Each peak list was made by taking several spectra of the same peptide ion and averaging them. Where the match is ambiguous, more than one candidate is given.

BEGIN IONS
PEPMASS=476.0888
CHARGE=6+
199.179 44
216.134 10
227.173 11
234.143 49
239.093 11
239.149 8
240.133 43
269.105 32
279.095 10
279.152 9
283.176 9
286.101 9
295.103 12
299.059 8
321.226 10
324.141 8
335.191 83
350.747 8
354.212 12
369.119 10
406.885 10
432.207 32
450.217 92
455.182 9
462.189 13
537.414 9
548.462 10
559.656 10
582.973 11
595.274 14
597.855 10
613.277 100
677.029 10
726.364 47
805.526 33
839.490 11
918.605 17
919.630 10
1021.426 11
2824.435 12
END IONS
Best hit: VGYMHWYQQKPGKAPKLLIYDTSK
ID confidence: weak
Other contenders: none found
Peak labels: y5 (613.277), y4 (450.217), y3 (335.191), y2 (234.143), y6 (726.364), int. LL-CO (199.179), y4-H2O (432.207), int. MH (269.105), y5-H2O (595.274), int. QKP (354.212), int. LL (227.173), int. YD (279.095), y2-H2O (216.134), int. MHW (455.182), int. KPG (283.176), int. HW (324.141)

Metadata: Fragmented by HCD.